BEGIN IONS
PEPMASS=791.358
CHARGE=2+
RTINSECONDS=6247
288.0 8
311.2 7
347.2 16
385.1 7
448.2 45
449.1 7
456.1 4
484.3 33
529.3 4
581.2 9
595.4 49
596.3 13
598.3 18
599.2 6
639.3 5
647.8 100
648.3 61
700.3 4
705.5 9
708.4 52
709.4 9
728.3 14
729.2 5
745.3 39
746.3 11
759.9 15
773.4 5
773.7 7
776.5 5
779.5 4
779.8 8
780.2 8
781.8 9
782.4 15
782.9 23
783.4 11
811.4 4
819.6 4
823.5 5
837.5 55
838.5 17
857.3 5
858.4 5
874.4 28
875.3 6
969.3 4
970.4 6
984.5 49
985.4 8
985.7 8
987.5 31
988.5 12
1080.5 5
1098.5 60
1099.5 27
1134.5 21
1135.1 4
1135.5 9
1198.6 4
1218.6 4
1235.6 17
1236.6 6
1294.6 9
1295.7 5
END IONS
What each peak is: y3 +GDR = 347.2; y4 +T = 448.2; y5 +F = 595.4; y6 +L = 708.4; y7 +E = 837.5; y8 +F = 984.5; y9 +N = 1098.5; y11 +PV = 1294.6; y11(2+) = 647.8; y12(2+) +D = 705.5; b3 +DGD = 288.0; b4 +P = 385.1; b5 +V = 484.3; b6 +N = 598.3; b7 +F = 745.3; b8 +E = 874.4; b9 +L = 987.5; b10 +F = 1134.5; b11 +T = 1235.6; y9-H2O = 1080.5; b6-NH3 = 581.2; b7-NH3 = 728.3; b8-NH3 = 857.3; b9-H2O = 969.3; b9-NH3 = 970.4; b11-NH3 = 1218.6; p-H2O(2+) = 782.4; y4 iso1 = 449.1; y5 iso1 = 596.3; b6 iso1 = 599.2; y6 iso1 = 709.4; b7-NH3 iso1 = 729.2; b7 iso1 = 746.3; y7 iso1 = 838.5; b8 iso1 = 875.3; y8 iso1 = 985.4; b9 iso1 = 988.5; y9 iso1 = 1099.5; b11 iso1 = 1236.6; y11 iso1 = 1295.7
Candidate: DGDPVNFELFTGDR (prob. 0.99)
Modifications: none
Chemical formula: C69H100N18O25
Calculated monoisotopic mass: 1580.7107 Da
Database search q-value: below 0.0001
From protein: Thioredoxin domain-containing protein (AB1Y20_008877, A0AB34IV45)
Protein positions: 241-254
Protein's organism: Prymnesium parvum
Residues whose order the peaks leave open: D1-G2, G12-R14

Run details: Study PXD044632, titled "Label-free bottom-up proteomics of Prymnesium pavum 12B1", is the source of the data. The sample analysed here came from Prymnesium parvum. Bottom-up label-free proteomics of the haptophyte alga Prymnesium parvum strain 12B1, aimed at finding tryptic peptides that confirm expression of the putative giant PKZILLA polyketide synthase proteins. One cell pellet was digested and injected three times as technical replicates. Recorded for this sample: strain: 12B1; material: lyophilized cell pellet; extract: tryptic peptides (urea/SDS lysate). The peptides come from proteins digested with trypsin. Instrument used: Orbitrap Fusion. Fragmentation used: CID. Expect fragment mass errors of up to 0.5 m/z.